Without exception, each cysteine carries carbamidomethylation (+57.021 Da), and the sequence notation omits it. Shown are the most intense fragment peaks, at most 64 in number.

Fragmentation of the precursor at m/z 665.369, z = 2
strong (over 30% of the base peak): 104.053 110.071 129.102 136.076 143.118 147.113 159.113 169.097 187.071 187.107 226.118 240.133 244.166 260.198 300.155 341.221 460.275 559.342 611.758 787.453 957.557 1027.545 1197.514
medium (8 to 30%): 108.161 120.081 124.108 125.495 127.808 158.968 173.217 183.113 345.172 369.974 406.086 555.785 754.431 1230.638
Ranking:
1) VSGEGIEVVAEIK [very high]
Modifications: none
Elemental formula: C58H100N14O21
Calculated mass: 1328.7187 Da
Explained intensity: 44%
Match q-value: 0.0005
Protein's organism: Physcomitrium patens
Assignments: 129.102 = y1-H2O; 147.113 = y1; 159.113 = a2; 169.097 = b2-H2O; 187.107 = b2; 226.118 = b3-H2O; 260.198 = y2; 300.155 = internal EGI; 460.275 = y4; 559.342 = y5; 787.453 = y7; 957.557 = y9

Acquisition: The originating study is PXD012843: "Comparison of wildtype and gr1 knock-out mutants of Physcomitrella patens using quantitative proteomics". organism=Physcomitrium patens. Recorded for this sample: material: protonema; treatment: high light; time: 1 h; mixed genotypes: wild type background (plastid roGFP2 sensor line) and gr1 knockout. Digestion of the proteins employed trypsin. The instrument in this experiment was Q Exactive; ions were fragmented by HCD.